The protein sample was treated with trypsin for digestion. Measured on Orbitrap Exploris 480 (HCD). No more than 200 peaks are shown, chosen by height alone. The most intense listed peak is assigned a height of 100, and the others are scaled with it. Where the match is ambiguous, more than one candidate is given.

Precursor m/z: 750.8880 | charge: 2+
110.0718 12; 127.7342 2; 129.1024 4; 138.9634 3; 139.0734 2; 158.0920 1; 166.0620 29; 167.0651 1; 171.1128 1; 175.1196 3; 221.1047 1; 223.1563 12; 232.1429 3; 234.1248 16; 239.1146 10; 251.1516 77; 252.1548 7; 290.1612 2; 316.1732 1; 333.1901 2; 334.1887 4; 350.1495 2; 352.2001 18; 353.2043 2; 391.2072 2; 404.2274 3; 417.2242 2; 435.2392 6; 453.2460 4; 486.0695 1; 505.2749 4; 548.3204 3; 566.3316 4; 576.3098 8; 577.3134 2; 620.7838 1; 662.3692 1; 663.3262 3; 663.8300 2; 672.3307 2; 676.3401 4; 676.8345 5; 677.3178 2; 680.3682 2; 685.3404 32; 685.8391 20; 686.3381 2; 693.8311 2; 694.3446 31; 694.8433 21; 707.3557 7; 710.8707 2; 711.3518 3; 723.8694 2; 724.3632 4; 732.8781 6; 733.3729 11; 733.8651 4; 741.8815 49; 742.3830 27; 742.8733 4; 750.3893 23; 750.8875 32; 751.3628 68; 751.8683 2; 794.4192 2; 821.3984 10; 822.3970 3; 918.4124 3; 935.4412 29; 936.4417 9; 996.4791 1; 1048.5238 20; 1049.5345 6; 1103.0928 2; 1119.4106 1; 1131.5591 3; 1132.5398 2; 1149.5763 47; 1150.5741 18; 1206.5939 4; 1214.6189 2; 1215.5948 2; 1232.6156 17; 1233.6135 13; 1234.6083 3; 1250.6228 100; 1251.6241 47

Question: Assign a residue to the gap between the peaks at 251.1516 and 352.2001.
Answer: The distance between the peaks is 101.0485, which fits the residue mass of threonine (T), 101.0477.

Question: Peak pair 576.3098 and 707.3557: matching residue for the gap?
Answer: Peak-to-peak difference 131.0459; matches methionine (M), residue mass 131.0405.

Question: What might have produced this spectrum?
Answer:
1. IHTTLNNMATATGR	confident, 99%

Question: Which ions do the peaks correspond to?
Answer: H immonium at 110.07 | y1-17 at 158.09 | y1 at 175.12 | internal HT-18 at 221.10 | a2 at 223.16 | y2 at 232.14 | internal HT at 239.11 | b2 at 251.15 | b2 M+1 at 252.15 | y3 at 333.19 | b3-18 at 334.19 | b3 at 352.20 | b3 M+1 at 353.20 | y4 at 404.23 | b4-18 at 435.24 | b4 at 453.25 | y5 at 505.27 | b5-18 at 548.32 | b5 at 566.33 | y6 at 576.31 | y6 M+1 at 577.31 | b6-18 at 662.37 | y13-18^2 at 685.34 | y13-18^2 M+1 at 685.84 | y13-18^2 M+2 at 686.34 | y13^2 at 694.34 | y13^2 M+1 at 694.84 | y7 at 707.36 | precursor-18^2 at 741.88 | precursor-18^2 M+1 at 742.38 | precursor^2 at 750.89 | b7 at 794.42 | y8 at 821.40 | y8 M+1 at 822.40 | y9-17 at 918.41 | y9 at 935.44 | y9 M+1 at 936.44 | y10 at 1048.52 | y10 M+1 at 1049.53 | y11-18 at 1131.56 | y11-17 at 1132.54 | y11 at 1149.58 | y11 M+1 at 1150.57 | y12-18 at 1232.62 | y12-18 M+1 at 1233.61 | y12-18 M+2 at 1234.61 | y12 at 1250.62 | y12 M+1 at 1251.62

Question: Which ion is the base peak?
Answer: mz=1250.6228; ion=y12; description=the last 12 residues (TTLNNMATATGR), charge 1+